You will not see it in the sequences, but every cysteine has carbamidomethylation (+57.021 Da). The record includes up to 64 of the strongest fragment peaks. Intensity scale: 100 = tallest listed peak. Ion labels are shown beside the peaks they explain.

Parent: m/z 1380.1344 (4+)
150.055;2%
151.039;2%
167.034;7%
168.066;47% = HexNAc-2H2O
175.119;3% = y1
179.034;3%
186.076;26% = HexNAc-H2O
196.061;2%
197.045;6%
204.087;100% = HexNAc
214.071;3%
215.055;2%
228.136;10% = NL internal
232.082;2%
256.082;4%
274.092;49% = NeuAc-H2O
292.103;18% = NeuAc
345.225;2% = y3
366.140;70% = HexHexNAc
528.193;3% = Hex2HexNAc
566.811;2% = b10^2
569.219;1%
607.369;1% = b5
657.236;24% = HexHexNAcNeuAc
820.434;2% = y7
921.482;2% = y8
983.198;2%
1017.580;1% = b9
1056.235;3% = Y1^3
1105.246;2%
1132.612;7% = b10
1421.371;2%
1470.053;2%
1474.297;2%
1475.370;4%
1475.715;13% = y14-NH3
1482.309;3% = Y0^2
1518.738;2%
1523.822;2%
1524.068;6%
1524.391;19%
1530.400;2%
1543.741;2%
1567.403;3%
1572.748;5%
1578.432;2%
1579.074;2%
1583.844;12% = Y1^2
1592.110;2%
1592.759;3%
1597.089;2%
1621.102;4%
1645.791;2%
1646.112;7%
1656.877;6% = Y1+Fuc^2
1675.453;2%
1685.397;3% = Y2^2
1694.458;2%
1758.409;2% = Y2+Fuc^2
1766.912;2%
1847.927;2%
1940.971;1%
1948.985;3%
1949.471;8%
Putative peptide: LSLHRPALEDLLLGSEAN(HexNAc5Hex5Fuc1NeuAc2)LTCTLTGLR - 0.90
Modified residues: an N-glycan of composition HexNAc5Hex5Fuc1NeuAc2 on N18; Molecular formula: C226H378N44O111S; Theoretical neutral mass: 5516.5007 Da; Precursor error: +1.4 ppm; Bond coverage: 7 of 26; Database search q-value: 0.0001; Neutral mass: 5516.508 Da

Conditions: Recorded for this sample: material: serum. Protease: trypsin. How were the ions fragmented? By HCD.